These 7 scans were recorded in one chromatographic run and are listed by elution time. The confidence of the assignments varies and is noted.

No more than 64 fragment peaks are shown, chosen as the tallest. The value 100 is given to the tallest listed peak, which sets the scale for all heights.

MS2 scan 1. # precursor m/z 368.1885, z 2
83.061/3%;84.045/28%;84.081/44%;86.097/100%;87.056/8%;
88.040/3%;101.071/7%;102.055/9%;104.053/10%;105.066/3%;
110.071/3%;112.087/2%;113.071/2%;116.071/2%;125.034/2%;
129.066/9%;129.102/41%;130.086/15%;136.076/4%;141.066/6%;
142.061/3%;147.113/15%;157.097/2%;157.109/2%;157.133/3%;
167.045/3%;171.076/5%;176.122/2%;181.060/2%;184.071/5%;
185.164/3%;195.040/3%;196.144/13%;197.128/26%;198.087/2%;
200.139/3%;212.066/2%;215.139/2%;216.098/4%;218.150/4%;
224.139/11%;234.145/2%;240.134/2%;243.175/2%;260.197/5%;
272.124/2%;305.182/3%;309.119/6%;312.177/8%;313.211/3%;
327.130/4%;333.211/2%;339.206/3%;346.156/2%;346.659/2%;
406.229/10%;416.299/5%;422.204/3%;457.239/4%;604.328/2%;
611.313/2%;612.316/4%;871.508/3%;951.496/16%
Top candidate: MGVDVSK 35%; or TLMGDAK 20%; or none of these 45%
The fragments do not clearly separate these candidates.
Precursor neutral mass: 734.362 Da
Labelled peaks, assuming the first: K-NH3 immonium (84.081), D immonium (88.040), M immonium (104.053), y1-H2O (129.102), y1-NH3 (130.086), y1 (147.113), y2 (234.145), y3 (333.211), y6 (604.328)

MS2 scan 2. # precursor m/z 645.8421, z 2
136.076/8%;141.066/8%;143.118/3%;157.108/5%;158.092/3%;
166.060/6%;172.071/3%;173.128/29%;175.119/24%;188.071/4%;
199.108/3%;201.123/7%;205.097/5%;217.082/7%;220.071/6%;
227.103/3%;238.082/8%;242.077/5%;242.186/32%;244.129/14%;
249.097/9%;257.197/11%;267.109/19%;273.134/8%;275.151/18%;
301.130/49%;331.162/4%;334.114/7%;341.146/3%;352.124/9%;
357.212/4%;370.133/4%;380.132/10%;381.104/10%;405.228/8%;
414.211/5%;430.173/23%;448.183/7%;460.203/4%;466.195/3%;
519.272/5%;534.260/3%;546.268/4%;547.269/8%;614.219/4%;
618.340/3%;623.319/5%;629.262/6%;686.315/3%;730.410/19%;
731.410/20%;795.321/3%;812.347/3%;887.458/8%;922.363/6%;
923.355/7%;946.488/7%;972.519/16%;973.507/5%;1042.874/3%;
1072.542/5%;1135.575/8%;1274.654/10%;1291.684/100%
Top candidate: none found
Precursor neutral mass: 1289.670 Da

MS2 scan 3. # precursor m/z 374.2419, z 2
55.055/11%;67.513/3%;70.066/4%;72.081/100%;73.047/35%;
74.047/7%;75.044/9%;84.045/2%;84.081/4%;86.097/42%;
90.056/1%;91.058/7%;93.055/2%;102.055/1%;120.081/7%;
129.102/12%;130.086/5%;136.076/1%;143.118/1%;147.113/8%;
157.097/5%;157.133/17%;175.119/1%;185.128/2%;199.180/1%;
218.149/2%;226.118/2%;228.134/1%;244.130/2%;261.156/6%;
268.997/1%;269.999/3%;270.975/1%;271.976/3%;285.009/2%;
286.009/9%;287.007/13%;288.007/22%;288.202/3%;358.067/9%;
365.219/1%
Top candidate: no confident match
Precursor neutral mass: 746.469 Da

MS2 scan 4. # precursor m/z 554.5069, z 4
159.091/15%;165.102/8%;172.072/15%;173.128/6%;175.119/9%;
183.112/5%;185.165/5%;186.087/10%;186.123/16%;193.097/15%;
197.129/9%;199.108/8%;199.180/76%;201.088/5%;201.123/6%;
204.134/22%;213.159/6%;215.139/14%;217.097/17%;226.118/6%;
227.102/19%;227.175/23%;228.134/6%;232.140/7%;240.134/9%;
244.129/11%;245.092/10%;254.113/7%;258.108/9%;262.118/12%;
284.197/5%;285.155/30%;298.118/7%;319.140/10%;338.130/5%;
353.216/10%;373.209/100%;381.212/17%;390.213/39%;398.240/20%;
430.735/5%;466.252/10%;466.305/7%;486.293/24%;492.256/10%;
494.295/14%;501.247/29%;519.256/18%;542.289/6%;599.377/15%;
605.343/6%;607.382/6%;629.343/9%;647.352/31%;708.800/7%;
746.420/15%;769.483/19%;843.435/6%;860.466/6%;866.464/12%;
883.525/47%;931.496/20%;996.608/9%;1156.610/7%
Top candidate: no confident match
Precursor neutral mass: 2213.998 Da

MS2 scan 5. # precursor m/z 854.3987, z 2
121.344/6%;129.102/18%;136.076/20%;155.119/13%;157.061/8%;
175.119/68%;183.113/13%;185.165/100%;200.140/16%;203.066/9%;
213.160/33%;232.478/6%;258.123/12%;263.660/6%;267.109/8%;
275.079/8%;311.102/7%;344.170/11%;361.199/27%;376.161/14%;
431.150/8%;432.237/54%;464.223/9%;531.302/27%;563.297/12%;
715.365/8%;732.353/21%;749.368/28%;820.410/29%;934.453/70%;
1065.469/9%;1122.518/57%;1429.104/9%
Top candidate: not identified
Precursor neutral mass: 1706.783 Da

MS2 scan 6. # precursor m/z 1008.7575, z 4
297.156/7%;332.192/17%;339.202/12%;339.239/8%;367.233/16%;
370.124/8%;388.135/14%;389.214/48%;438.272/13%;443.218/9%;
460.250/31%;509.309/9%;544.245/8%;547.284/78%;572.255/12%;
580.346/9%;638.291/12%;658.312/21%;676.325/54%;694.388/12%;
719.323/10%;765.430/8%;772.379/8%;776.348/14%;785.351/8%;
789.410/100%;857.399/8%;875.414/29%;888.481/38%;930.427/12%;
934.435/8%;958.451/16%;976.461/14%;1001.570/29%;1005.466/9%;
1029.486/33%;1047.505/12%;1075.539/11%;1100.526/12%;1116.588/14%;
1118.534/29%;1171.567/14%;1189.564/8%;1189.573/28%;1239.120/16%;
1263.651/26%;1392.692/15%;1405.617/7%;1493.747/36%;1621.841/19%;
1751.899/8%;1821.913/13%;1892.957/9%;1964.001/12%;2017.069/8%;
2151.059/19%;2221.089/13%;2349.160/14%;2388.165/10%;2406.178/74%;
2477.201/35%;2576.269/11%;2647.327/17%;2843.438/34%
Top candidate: no peptide assigned
Precursor neutral mass: 4031.001 Da

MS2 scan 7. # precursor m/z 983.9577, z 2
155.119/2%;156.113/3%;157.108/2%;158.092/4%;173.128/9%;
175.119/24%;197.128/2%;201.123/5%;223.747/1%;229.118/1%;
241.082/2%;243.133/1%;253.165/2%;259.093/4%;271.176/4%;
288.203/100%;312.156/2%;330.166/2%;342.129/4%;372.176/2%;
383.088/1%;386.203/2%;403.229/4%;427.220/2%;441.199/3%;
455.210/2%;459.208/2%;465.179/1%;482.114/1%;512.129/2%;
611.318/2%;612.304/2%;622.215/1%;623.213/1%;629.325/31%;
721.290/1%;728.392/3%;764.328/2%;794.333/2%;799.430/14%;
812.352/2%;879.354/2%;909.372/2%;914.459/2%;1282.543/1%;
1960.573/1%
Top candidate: unidentified
Precursor neutral mass: 1965.901 Da

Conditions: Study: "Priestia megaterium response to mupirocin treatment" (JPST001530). The sample was taken from Priestia megaterium NBRC 15308 = ATCC 14581. The study examines the expression of two isoleucyl-tRNA synthetase genes (ileS1, constitutive; ileS2, stress-induced and conferring mupirocin resistance) in Priestia megaterium. Cells were grown under control conditions and with mupirocin, and their proteomes were analysed. Experimental condition: strain: NBRC 15308 (ATCC 14581). The proteins had been digested by trypsin. Recorded on Q Exactive.